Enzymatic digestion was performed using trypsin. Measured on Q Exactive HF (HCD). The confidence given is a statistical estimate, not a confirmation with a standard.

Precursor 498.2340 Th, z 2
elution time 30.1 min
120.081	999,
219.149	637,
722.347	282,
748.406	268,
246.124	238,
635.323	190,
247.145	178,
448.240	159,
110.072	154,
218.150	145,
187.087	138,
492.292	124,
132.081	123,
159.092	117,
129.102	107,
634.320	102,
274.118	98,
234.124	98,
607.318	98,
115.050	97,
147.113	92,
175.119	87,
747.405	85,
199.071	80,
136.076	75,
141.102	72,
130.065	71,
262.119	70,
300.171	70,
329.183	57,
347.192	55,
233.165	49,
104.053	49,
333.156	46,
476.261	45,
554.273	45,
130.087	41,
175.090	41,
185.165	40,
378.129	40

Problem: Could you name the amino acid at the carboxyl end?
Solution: It is arginine (R).

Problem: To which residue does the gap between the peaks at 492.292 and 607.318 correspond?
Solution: Peak-to-peak difference 115.026; matches aspartate (D), residue mass 115.027.

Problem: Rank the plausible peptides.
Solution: SWDDFVAR
Reliability: near certain

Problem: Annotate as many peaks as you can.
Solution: 175.12 -> y1, 492.29 -> y4, 607.32 -> y5, 722.35 -> y6, 274.12 -> b2, 246.12 -> a2, 378.13 -> DDF internal, 120.08 -> imm F, 159.09 -> imm W

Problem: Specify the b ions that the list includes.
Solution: b2.